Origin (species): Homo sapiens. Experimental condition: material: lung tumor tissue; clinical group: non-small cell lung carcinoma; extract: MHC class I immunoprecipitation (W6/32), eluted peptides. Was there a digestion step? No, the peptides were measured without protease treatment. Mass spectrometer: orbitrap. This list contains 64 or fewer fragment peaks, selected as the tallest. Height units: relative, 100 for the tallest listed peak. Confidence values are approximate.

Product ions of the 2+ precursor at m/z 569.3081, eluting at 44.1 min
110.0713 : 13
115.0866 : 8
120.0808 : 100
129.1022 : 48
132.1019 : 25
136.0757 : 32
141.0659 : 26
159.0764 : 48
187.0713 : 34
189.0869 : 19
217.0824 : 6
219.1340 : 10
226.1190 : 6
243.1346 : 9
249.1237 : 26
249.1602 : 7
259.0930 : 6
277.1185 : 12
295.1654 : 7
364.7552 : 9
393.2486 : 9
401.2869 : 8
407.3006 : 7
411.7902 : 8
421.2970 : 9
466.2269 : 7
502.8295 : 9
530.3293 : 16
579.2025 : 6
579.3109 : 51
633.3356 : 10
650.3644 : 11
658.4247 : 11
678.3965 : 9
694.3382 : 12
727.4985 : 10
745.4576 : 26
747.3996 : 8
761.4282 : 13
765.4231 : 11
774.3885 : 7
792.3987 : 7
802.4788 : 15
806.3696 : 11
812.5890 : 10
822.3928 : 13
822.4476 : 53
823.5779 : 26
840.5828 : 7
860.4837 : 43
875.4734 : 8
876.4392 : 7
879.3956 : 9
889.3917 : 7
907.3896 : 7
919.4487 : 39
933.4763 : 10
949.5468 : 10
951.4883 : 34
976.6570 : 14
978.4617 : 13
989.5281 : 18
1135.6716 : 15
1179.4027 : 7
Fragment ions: 120.0808 is immonium F, 132.1019 is y1, 633.3356 is b5, 761.4282 is b6, 875.4734 is b7
ID: REVFTKNML - 90%
Modified residues: none; Calculated monoisotopic mass: 1136.6012 Da; Precursor error: +0.4 ppm; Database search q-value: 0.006; From protein: E3 ubiquitin-protein ligase RNF213 (RNF213, Q63HN8); Position in protein: 915-923; Organism: Homo sapiens; Precursor neutral mass: 1136.602 Da; Order not shown by the fragments: R1-T5
Apparently also in the isolation window: FEDSKELRL (2+, m/z 568.80): 277.1185 is b2, 401.2869 is y3, 530.3293 is y4, 658.4247 is y5, 745.4576 is y6, 860.4837 is y7, 989.5281 is y8